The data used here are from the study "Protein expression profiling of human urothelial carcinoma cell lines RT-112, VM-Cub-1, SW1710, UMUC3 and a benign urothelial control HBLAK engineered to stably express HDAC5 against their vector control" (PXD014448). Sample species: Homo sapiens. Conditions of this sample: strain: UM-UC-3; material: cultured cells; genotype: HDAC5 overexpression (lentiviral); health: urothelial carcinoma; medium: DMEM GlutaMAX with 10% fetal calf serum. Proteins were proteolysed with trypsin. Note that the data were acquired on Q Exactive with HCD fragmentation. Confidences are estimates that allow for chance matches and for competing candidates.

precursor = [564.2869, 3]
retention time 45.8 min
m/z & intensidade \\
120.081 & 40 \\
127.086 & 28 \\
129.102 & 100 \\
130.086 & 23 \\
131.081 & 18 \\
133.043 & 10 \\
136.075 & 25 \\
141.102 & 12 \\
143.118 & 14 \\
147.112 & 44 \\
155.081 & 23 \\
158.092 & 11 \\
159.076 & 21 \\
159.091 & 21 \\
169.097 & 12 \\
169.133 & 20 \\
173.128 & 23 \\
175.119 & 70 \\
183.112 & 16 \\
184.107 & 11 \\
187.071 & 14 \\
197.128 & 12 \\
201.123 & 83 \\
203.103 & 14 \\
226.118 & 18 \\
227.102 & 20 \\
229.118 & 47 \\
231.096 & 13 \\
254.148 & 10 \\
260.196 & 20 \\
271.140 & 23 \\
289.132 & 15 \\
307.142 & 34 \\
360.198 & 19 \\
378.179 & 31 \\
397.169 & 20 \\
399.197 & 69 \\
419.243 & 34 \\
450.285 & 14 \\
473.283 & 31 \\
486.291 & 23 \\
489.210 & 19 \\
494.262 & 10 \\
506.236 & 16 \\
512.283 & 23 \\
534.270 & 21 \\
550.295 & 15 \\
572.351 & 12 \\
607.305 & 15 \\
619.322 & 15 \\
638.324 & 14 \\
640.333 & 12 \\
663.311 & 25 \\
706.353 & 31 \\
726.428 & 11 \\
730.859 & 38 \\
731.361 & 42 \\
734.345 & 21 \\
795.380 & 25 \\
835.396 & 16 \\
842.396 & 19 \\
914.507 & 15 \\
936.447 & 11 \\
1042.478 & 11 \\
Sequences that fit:
1. [Carbamidomethyl]-VNQIGSVTESLQAC[Carbamidomethyl]K (0.55)
2. [Carbamidomethyl]-VNQIGSVTESIQAC[Carbamidomethyl]K (0.20)
3. something else (0.25)
I/L variants: identical fragment masses.
Fragment assignments (first sequence): a1 = 129.102, b3 = 399.197, y1 = 147.112, y2 = 307.142, y6 = 706.353, y3 = 378.179, b2 = 271.140, y1-NH3 = 130.086, b4 = 512.283, y4-NH3 = 489.210, y4 = 506.236, y7 = 835.396, y2-H2O = 289.132, y5 = 619.322, b6-H2O = 638.324, y8 = 936.447, C(cam) immonium = 133.043